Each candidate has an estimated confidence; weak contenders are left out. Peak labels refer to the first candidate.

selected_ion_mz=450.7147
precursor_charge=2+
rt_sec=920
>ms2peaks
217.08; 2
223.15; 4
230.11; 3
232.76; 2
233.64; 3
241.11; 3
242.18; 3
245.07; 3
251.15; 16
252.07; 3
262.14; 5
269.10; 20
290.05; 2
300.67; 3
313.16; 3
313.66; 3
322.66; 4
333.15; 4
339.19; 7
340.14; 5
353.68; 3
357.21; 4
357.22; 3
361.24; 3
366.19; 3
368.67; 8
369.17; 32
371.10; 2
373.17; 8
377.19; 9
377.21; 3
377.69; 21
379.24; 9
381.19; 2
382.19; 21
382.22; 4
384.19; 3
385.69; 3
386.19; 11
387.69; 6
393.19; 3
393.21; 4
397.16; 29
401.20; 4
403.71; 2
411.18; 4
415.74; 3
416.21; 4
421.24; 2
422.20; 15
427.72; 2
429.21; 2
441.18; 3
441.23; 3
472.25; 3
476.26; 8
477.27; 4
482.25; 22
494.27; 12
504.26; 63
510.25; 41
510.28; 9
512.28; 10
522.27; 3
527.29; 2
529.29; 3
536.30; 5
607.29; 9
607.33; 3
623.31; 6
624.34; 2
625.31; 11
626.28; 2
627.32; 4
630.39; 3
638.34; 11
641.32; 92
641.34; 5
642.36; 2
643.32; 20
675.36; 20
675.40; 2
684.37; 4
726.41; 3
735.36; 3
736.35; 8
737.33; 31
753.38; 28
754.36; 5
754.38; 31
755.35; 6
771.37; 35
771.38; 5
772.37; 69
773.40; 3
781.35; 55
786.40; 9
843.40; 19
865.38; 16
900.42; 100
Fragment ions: 900.42 is p; 641.32 is y5; 772.37 is y6; 504.26 is y4; 510.25 is b5; 369.17 is a4; 397.16 is b4; 753.38 is b7; 843.40 is y7; 422.20 is y7++; 494.27 is int HLKD; 638.34 is b6; 379.24 is int HLK; 510.28 is int MHLK; 377.19 is b7++; 373.17 is y3-H2O; 736.35 is b7-NH3; 368.67 is b7-NH3++; 755.35 is y6-NH3; 623.31 is y5-H2O; 754.36 is y6-H2O; 340.14 is int AMH; 245.07 is y2-H2O; 735.36 is b7-H2O
Plausible peptides: {"GAMHLKDE": "confident, 99%"}
Molecular formula: C37H61N11O13S
Mass error: -2.5 ppm
Matched intensity: 52%
Bond coverage: 7 of 7
Protein: Argininosuccinate synthase (argG, B8GXL9)
Protein positions: 303-310
Neutral mass: 899.415 Da
Order taken from the database: none

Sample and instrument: In terms of species, the sample is from Caulobacter vibrioides NA1000. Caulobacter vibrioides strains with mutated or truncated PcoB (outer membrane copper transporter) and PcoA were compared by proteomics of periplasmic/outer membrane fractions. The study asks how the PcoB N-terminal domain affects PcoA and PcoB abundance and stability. enzyme=trypsin. The experiment used timsTOF Pro as its mass spectrometer.